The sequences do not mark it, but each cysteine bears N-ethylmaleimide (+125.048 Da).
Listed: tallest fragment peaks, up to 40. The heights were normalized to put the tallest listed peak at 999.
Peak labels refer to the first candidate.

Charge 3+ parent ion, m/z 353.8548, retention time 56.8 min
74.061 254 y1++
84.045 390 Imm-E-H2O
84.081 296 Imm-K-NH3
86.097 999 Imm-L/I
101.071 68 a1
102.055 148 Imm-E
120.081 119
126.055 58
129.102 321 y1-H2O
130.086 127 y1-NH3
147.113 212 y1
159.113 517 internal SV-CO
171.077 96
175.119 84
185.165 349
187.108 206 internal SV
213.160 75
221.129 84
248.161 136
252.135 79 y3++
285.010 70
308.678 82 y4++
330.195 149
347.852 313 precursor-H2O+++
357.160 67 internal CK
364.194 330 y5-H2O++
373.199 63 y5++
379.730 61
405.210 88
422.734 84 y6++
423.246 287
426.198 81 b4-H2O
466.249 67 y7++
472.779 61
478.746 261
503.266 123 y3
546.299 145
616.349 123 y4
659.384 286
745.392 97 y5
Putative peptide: QSVELCKK, probability 99%
Matched intensity: 68% | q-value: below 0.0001

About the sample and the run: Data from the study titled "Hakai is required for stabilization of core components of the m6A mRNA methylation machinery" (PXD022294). Organism: Drosophila melanogaster. Conditions of this sample: strain: S2R+; material: cells; genotype: control knockdown (lacZ dsRNA). The proteins were cleaved with trypsin. For these measurements the instrument was Q Exactive Plus and fragmentation was done by HCD.